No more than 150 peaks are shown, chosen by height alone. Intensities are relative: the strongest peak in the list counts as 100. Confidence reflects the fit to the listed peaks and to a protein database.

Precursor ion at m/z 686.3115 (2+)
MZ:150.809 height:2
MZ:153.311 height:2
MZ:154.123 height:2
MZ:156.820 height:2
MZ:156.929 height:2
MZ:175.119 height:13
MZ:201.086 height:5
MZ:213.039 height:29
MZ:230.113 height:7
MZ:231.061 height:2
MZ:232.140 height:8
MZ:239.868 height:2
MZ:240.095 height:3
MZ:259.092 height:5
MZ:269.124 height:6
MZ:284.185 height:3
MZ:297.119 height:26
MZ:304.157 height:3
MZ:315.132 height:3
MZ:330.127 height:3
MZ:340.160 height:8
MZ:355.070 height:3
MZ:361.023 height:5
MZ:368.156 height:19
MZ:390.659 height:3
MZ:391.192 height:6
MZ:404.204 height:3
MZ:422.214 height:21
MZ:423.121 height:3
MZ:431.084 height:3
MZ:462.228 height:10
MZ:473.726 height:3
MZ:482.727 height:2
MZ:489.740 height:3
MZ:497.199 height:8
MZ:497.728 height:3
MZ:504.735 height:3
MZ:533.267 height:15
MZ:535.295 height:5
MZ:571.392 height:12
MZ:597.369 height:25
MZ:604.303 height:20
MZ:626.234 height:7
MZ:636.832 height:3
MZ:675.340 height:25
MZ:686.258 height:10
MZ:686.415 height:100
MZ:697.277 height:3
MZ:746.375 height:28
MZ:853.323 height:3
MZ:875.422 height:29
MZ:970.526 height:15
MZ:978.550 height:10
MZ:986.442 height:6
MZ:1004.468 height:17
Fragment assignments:
- 175.119: y1+
- 201.086: AE internal
- 230.113: AAS internal
- 240.095: b3+
- 259.092: EE internal
- 269.124: a4+
- 297.119: b4+
- 304.157: y2+
- 330.127: AEE internal
- 340.160: a5+
- 368.156: b5+
- 391.192: y3+
- 462.228: y4+
- 497.199: b6+
- 533.267: y5+
- 604.303: y6+
- 626.234: b7+
- 675.340: y7+
- 697.277: b8+
- 746.375: y8+
- 875.422: y9+
- 986.442: y10-H2O+
- 1004.468: y10+
Best match: (-17.03)-QAGGAEEAAAAASER
Reliability: confident
Calculated monoisotopic mass: 1370.6062 Da
Error: +1.6 ppm
Protein match: Uncharacterized protein (CHLRE_06g275950v5, A0A2K3DNN1)
Protein's organism: Chlamydomonas reinhardtii
Neutral mass: 1370.608 Da
Residues the ladder does not order: Q1-G3

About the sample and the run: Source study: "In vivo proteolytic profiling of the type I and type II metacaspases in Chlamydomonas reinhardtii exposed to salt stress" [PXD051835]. Sampled organism(s): Chlamydomonas reinhardtii. The study maps in vivo protease substrates of the two metacaspases (type I and type II) of the green alga Chlamydomonas reinhardtii under standard conditions and salt stress. Wild type and each metacaspase mutant were differentially labelled at protein N-termini, mixed 1:1, and N-terminal peptides enriched, giving four mixed samples (two mutants by two conditions). Proteolytic enzyme: trypsin. Spectrometer: Q Exactive HF.